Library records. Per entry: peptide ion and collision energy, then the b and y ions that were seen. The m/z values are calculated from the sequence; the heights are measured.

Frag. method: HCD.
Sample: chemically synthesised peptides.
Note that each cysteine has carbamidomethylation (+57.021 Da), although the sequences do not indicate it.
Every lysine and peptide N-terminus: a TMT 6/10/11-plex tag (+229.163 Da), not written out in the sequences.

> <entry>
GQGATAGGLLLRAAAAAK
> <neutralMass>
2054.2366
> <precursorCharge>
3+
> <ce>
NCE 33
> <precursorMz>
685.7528
|m/z|Height|annotation|
|---|---|---|
|287.192|29|b(1)|
|376.276|71|y(1)|
|415.250|43|b(2)|
|447.313|57|y(2)|
|472.272|43|b(3)|
|500.827|14|y(8)^2+|
|518.350|57|y(3)|
|543.309|29|b(4)|
|589.387|57|y(4)|
|644.357|14|b(5)|
|660.424|71|y(5)|
|662.899|100|b(12)^2+|
|670.932|14|y(12)^2+|
|698.417|14|b(13)^2+|
|706.451|29|y(13)^2+|
|715.394|29|b(6)|
|731.461|86|y(6)|
|733.936|14|b(14)^2+|
|756.975|29|y(14)^2+|
|792.493|14|y(15)^2+|
|821.004|57|y(16)^2+|
|829.437|43|b(8)|
|840.491|14|b(17)^2+|
|885.033|29|y(17)^2+|
|942.521|57|b(9)|
|1055.605|14|b(10)|

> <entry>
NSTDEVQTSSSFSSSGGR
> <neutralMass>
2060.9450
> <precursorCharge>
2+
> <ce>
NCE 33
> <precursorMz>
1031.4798
|m/z|Height|annotation|
|---|---|---|
|175.119|15|y(1)|
|232.140|3|y(2)|
|289.162|6|y(3)|
|344.213|40|b(1)|
|376.194|9|y(4)|
|431.245|23|b(2)|
|463.226|9|y(5)|
|532.293|14|b(3)|
|550.258|11|y(6)|
|647.320|100|b(4)|
|697.326|6|y(7)|
|776.362|45|b(5)|
|784.358|9|y(8)|
|871.390|10|y(9)|
|875.431|35|b(6)|
|958.422|20|y(10)|
|1003.489|26|b(7)|
|1059.470|19|y(11)|
|1104.537|10|b(8)|
|1187.529|17|y(12)|
|1191.569|5|b(9)|
|1286.597|13|y(13)|
|1365.633|3|b(11)|
|1415.640|25|y(14)|
|1530.667|5|y(15)|

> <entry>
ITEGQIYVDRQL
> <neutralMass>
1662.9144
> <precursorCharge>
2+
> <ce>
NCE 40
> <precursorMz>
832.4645
|m/z|Height|annotation|
|---|---|---|
|260.160|5|y(2)|
|343.254|61|b(1)|
|416.262|100|y(3)|
|444.302|25|b(2)|
|531.289|7|y(4)|
|573.345|28|b(3)|
|630.357|21|y(5)|
|702.888|27|b(10)^2+|
|758.425|84|b(5)|
|766.917|7|b(11)^2+|
|793.420|13|y(6)|
|871.509|56|b(6)|
|906.504|8|y(7)|
|1034.572|34|b(7)|
|1091.584|41|y(9)|
|1133.640|9|b(8)|
|1220.627|12|y(10)|
|1248.667|18|b(9)|
|1321.675|54|y(11)|

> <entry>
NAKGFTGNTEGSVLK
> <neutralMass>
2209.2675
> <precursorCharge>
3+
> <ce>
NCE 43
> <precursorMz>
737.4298
|m/z|Height|annotation|
|---|---|---|
|344.213|40|b(1)|
|376.276|100|y(1)|
|386.758|10|b(3)^2+|
|415.250|24|b(2)|
|488.803|16|b(5)^2+|
|489.360|48|y(2)|
|539.326|7|b(6)^2+|
|567.322|2|y(9)^2+|
|567.837|7|b(7)^2+|
|624.859|24|b(8)^2+|
|675.383|5|b(9)^2+|
|675.460|6|y(4)|
|732.482|20|y(5)|
|739.904|10|b(10)^2+|
|768.415|9|b(11)^2+|
|772.508|5|b(3)|
|811.931|8|b(12)^2+|
|829.530|4|b(4)|
|861.524|5|y(6)|
|962.572|3|y(7)|
|976.598|2|b(5)|
|1133.636|2|y(9)|
|1134.667|2|b(7)|
|1248.710|2|b(8)|

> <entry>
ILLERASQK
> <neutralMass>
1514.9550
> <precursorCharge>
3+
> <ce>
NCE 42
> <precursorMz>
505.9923
|m/z|Height|annotation|
|---|---|---|
|252.671|2|y(2)^2+|
|296.187|2|y(3)^2+|
|343.254|73|b(1)|
|376.276|74|y(1)|
|409.756|30|y(5)^2+|
|427.787|21|b(5)^2+|
|456.338|100|b(2)|
|463.305|3|b(6)^2+|
|474.277|5|y(6)^2+|
|504.334|35|y(2)|
|506.821|5|b(7)^2+|
|530.819|13|y(7)^2+|
|569.422|66|b(3)|
|570.851|9|b(8)^2+|
|587.361|40|y(8)^2+|
|591.366|55|y(3)|
|662.403|56|y(4)|
|698.465|35|b(4)|
|1012.635|1|b(7)|

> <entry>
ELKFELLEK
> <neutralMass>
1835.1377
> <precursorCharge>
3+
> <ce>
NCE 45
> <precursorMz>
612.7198
|m/z|Height|annotation|
|---|---|---|
|359.213|95|b(1)|
|376.276|71|y(1)|
|415.281|28|b(3)^2+|
|472.297|40|b(2)|
|488.815|20|b(4)^2+|
|505.318|57|y(2)|
|553.337|100|b(5)^2+|
|609.879|31|b(6)^2+|
|618.402|46|y(3)|
|666.421|10|b(7)^2+|
|682.931|5|y(7)^2+|
|730.942|6|b(8)^2+|
|731.486|38|y(4)|
|739.473|9|y(8)^2+|
|829.555|11|b(3)|
|860.529|26|y(5)|
|976.623|7|b(4)|
|1007.597|27|y(6)|
|1105.666|18|b(5)|
|1218.750|6|b(6)|

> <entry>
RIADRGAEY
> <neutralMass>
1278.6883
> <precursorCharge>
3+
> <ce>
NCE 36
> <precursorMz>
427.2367
|m/z|Height|annotation|
|---|---|---|
|182.081|100|y(1)|
|193.639|46|b(1)^2+|
|285.700|6|b(3)^2+|
|343.213|80|b(4)^2+|
|386.271|11|b(1)|
|449.775|7|b(6)^2+|
|485.293|11|b(7)^2+|
|549.815|6|b(8)^2+|
|570.393|7|b(3)|
|595.283|30|y(5)|
|685.419|17|b(4)|
|710.310|11|y(6)|
|781.348|28|y(7)|
|894.432|24|y(8)|

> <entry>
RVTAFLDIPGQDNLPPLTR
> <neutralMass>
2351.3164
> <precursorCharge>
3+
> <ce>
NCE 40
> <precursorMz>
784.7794
|m/z|Height|annotation|
|---|---|---|
|175.119|11|y(1)|
|243.655|1|y(4)^2+|
|276.167|3|y(2)|
|292.182|3|y(5)^2+|
|329.216|3|b(4)^2+|
|386.271|4|b(1)|
|389.251|5|y(3)|
|402.750|9|b(5)^2+|
|459.292|7|b(6)^2+|
|486.303|12|y(4)|
|516.806|100|b(7)^2+|
|573.348|4|b(8)^2+|
|583.356|52|y(5)|
|586.387|1|b(3)|
|621.874|1|b(9)^2+|
|650.385|1|b(10)^2+|
|657.424|4|b(4)|
|696.440|8|y(6)|
|771.927|2|b(12)^2+|
|804.493|8|b(5)|
|810.483|21|y(7)|
|828.949|1|b(13)^2+|
|917.577|4|b(6)|
|925.510|10|y(8)|
|1032.604|83|b(7)|
|1053.569|3|y(9)|
|1110.590|15|y(10)|
|1145.688|6|b(8)|
|1207.643|29|y(11)|
|1320.727|3|y(12)|

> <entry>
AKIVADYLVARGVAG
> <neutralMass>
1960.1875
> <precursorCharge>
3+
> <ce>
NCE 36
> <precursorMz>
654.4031
|m/z|Height|annotation|
|---|---|---|
|147.076|6|y(2)|
|301.207|7|b(1)|
|329.736|12|b(2)^2+|
|386.278|31|b(3)^2+|
|435.812|46|b(4)^2+|
|471.331|13|b(5)^2+|
|528.845|100|b(6)^2+|
|530.305|8|y(6)|
|610.376|42|b(7)^2+|
|629.373|20|y(7)|
|666.918|40|b(8)^2+|
|716.452|21|b(9)^2+|
|742.457|11|y(8)|
|751.971|8|b(10)^2+|
|831.001|10|y(14)^2+|
|905.520|38|y(9)|
|1020.547|10|y(10)|
|1091.584|17|y(11)|
|1190.653|11|y(12)|
|1303.737|4|y(13)|

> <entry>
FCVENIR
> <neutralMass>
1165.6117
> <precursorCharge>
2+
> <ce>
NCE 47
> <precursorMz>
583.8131
|m/z|Height|annotation|
|---|---|---|
|175.119|100|y(1)|
|288.203|14|y(2)|
|377.239|33|b(1)|
|402.246|19|y(3)|
|531.289|4|y(4)|
|537.269|56|b(2)|
|630.357|4|y(5)|
|636.338|17|b(3)|
|765.380|17|b(4)|
|790.388|6|y(6)|
|879.423|6|b(5)|

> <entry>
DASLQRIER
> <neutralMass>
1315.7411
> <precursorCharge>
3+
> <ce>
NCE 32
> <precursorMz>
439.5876
|m/z|Height|annotation|
|---|---|---|
|175.119|89|y(1)|
|287.177|4|y(4)^2+|
|304.162|11|y(2)|
|345.197|24|b(1)|
|351.206|2|y(5)^2+|
|416.234|22|b(2)|
|417.246|34|y(3)|
|450.759|28|b(6)^2+|
|451.264|12|y(7)^2+|
|486.783|84|y(8)^2+|
|503.266|100|b(3)|
|507.301|8|b(7)^2+|
|571.822|84|b(8)^2+|
|616.350|33|b(4)|
|744.409|8|b(5)|

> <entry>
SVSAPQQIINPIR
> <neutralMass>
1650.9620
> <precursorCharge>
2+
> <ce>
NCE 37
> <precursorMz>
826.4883
|m/z|Height|annotation|
|---|---|---|
|175.119|50|y(1)|
|288.203|4|y(2)|
|317.202|66|b(1)|
|385.256|33|y(3)|
|416.271|45|b(2)|
|499.299|16|y(4)|
|503.303|73|b(3)|
|539.822|2|y(9)^2+|
|574.340|100|b(4)|
|575.341|12|y(10)^2+|
|612.383|13|y(5)|
|671.393|3|b(5)|
|725.467|10|y(6)|
|799.451|22|b(6)|
|853.525|9|y(7)|
|927.510|47|b(7)|
|981.584|7|y(8)|
|1040.594|27|b(8)|
|1078.637|90|y(9)|
|1149.674|26|y(10)|
|1153.678|11|b(9)|
|1236.706|55|y(11)|
|1267.721|14|b(10)|
|1335.774|28|y(12)|

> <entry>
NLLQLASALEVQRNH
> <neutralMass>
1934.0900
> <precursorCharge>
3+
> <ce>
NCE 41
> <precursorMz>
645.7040
|m/z|Height|annotation|
|---|---|---|
|156.077|15|y(1)|
|270.120|5|y(2)|
|327.178|2|y(5)^2+|
|344.213|21|b(1)|
|391.699|2|y(6)^2+|
|426.221|7|y(3)|
|448.241|3|y(7)^2+|
|457.297|79|b(2)|
|554.279|13|y(4)|
|570.381|76|b(3)|
|653.348|19|y(5)|
|698.440|100|b(4)|
|782.390|20|y(6)|
|811.524|14|b(5)|
|882.561|6|b(6)|
|895.474|12|y(7)|
|966.512|7|y(8)|
|969.593|3|b(7)|
|1040.630|1|b(8)|
|1053.544|14|y(9)|
|1124.581|7|y(10)|
|1237.665|2|y(11)|